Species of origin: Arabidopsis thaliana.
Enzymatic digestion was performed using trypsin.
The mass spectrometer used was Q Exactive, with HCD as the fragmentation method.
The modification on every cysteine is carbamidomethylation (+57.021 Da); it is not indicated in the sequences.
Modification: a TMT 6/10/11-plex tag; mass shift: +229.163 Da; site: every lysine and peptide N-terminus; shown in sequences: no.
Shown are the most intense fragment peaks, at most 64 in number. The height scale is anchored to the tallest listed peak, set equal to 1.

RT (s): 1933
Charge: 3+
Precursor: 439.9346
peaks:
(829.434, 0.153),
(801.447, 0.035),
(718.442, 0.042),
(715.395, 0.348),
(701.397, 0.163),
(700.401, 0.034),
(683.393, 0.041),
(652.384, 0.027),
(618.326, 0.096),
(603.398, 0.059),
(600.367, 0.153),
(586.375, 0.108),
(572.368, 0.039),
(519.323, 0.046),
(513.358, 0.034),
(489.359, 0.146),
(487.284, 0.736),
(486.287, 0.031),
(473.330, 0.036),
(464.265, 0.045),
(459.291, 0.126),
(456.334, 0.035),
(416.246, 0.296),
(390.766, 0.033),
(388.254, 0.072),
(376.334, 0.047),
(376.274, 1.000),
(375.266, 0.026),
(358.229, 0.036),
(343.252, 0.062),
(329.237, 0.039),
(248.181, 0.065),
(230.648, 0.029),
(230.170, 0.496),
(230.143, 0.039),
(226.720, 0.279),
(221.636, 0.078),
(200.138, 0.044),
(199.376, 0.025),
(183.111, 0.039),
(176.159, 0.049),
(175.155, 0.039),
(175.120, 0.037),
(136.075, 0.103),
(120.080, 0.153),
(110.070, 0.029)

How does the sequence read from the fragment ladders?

The precursor sits at m/z 439.9346 with charge 3+, so the neutral mass is 1316.782 Da.

y ions: C-terminus first, starting mass water plus a proton (19.018):
y1 376.274: +357.256 = K(+229.16)
y2 489.359: +113.085 = L/I
y3 603.398: +114.039 = N
From: last y ion; to: whole peptide (MH+); difference: 714.39 = a gap that this step does not resolve

b ladder (N-terminus first), start = proton (1.007):
b1 416.246: +415.239 = W with the terminal +229.16
b2 487.284: +71.038 = A
b3 600.367: +113.083 = L/I
b4 715.395: +115.028 = D
b5 829.434: +114.039 = N
Between the last b ion and the whole peptide (MH+ - H2O): 470.34 = a mass that would fit K(+229.16) + L/I

The matching sequence is WALDNLK, which has a calculated mass of 1316.786 Da. These steps cannot tell L from I.

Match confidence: very high, 99%
Assigned peaks: [(376.274, "y1"), (489.359, "y2"), (603.398, "y3"), (416.246, "b1"), (487.284, "b2"), (600.367, "b3"), (715.395, "b4"), (829.434, "b5"), (586.375, "y3-NH3"), (701.397, "y4-NH3"), (388.254, "a1"), (459.291, "a2"), (572.368, "a3"), (801.447, "a5"), (230.170, "intact tag")]